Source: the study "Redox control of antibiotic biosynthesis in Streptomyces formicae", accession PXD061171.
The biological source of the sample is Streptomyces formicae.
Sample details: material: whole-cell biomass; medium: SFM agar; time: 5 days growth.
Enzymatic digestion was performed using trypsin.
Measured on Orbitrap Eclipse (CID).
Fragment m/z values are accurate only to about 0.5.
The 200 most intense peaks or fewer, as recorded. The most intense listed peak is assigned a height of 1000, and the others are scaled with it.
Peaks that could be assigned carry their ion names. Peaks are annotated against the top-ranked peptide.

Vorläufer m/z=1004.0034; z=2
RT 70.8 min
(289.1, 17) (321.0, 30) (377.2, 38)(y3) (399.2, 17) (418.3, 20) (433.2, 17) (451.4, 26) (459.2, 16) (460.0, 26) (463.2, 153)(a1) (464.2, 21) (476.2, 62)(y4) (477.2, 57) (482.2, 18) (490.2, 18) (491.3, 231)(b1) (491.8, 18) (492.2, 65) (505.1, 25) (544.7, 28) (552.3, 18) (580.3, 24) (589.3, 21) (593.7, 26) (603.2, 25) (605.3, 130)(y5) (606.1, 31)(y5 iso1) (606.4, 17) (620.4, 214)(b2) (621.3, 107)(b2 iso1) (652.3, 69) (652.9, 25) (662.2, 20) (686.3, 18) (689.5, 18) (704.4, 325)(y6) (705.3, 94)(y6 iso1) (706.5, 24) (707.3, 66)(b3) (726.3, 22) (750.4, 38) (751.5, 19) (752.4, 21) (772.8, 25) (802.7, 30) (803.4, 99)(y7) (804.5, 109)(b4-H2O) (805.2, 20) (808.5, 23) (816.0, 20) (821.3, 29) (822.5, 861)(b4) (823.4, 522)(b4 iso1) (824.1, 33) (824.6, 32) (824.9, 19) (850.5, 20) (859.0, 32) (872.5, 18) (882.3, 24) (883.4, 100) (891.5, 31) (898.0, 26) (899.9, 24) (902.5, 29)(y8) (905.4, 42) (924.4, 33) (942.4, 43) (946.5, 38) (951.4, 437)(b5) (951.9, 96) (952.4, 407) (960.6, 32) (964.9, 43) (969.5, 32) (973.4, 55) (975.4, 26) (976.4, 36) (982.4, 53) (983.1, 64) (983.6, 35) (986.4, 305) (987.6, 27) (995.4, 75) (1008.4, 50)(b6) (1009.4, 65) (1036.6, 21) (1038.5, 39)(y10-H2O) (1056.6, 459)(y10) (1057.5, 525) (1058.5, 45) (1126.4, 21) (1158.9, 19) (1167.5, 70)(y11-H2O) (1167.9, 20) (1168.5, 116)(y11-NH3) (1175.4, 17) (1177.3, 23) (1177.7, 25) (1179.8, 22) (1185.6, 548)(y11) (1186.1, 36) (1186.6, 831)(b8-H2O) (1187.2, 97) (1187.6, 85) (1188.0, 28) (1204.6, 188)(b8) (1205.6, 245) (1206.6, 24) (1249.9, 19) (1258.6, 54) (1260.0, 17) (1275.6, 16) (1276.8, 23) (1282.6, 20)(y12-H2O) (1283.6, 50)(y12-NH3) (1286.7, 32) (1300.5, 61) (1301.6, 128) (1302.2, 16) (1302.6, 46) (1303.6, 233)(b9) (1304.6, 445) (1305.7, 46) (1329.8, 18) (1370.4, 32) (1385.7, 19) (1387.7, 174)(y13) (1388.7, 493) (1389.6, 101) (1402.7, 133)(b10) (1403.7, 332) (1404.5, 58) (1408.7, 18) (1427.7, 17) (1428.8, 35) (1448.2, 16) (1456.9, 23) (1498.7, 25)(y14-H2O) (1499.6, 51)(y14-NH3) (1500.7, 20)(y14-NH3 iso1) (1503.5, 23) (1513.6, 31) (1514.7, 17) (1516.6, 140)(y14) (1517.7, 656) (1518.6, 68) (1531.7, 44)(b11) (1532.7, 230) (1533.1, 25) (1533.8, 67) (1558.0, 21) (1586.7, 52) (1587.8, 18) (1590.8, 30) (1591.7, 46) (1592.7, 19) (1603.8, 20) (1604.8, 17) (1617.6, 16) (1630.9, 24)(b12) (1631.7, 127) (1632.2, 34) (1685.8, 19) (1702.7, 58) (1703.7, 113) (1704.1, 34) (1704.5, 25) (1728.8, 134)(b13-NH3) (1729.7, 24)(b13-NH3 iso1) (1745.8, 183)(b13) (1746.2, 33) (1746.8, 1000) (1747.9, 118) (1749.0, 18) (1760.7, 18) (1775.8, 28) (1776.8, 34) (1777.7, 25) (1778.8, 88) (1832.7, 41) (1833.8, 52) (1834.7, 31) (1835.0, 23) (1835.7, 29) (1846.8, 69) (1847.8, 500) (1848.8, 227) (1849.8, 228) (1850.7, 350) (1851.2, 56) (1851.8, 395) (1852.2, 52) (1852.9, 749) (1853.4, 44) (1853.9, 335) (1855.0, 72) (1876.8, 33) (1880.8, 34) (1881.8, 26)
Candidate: (tmtpro)-WESDEGPVVVEVDSR - 99%
Calculated monoisotopic mass: 2005.9917 Da
Error: +0.3 ppm
Matched intensity: 36%
Backbone bonds with an ion: 13 of 14
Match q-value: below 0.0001
Protein: Trypsin-co-occurring domain-containing protein (KY5_6889, A0A291QK50)
Residues: 6-20
Observed mass: 2005.992 Da
Residues the ladder does not order: S14-R15